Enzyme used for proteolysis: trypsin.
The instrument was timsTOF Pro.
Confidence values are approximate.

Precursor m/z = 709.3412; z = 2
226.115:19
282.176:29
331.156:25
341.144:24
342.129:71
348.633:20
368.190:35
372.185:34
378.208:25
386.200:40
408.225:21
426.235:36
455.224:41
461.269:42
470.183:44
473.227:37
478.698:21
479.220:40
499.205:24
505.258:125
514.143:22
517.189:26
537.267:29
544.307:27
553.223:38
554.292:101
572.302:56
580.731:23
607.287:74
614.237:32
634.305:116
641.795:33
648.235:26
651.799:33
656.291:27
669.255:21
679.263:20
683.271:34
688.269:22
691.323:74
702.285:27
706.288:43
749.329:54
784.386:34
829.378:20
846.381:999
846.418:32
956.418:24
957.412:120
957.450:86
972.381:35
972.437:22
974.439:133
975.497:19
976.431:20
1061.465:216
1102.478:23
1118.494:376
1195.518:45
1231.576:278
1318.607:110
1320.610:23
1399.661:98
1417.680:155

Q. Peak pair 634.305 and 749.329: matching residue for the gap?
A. The gap amounts to 115.024; the matching residue is aspartate (D) at residue mass 115.027.

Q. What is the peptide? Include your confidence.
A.
#1 VSLGSQPDEQTEK (confidence 99%)

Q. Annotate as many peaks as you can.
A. 846.381 y7, 1118.494 y10, 1231.576 y11, 1061.465 y9, 1417.680 p, 974.439 y8, 505.258 y4, 957.412 y8-NH3, 634.305 y5, 1318.607 y12, 554.292 b6-H2O, 607.287 y11-H2O²⁺, 342.129 internal PDE, 572.302 b6, 749.329 y6, 470.183 internal QPDE, 386.200 internal LGSQ, 426.235 b5-H2O, 784.386 b8, 544.307 a6, 341.144 internal QPD

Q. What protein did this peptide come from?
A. Ig-like domain-containing protein (A0A8C9YP47, Sander lucioperca), residues 216 to 228 (other genes whose proteins hold it: 1).

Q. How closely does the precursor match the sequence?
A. Error -3.8 ppm vs. calculated m/z 709.3439.